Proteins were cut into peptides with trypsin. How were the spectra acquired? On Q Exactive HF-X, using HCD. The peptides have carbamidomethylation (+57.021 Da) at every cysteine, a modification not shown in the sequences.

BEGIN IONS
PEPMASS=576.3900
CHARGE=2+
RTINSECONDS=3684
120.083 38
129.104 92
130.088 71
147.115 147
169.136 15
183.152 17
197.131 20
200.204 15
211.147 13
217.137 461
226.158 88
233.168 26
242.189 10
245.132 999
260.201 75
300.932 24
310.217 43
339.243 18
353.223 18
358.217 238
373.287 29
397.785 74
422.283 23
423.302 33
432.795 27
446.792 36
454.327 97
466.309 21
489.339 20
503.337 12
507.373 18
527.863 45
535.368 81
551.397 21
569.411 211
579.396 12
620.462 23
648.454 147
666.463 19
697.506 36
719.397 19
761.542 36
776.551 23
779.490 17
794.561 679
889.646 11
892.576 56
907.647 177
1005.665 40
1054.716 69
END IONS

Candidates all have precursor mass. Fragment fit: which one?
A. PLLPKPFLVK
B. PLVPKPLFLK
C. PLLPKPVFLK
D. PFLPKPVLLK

The answer is D.

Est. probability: 99%
Marked peaks: 120.083 (imm. F) | 129.104 (y1-H2O) | 130.088 (y1-NH3) | 147.115 (y1) | 169.136 (internal PV-CO) | 183.152 (internal LP-CO) | 197.131 (internal PV) | 211.147 (internal LP) | 217.137 (a2) | 226.158 (internal PK) | 242.189 (y2-H2O) | 245.132 (b2) | 260.201 (y2) | 310.217 (internal PVL) | 339.243 (internal LPK) | 358.217 (b3) | 373.287 (y3) | 397.785 (y7(2+)) | 422.283 (internal PKPV) | 423.302 (internal PVLL) | 446.792 (b8(2+)) | 454.327 (y8(2+)) | 503.337 (b9(2+)) | 527.863 (y9(2+)) | 535.368 (internal PKPVL) | 569.411 (y5) | 648.454 (internal PKPVLL) | 697.506 (y6) | 779.490 (b7) | 794.561 (y7) | 892.576 (b8) | 907.647 (y8) | 1005.665 (b9) | 1054.716 (y9)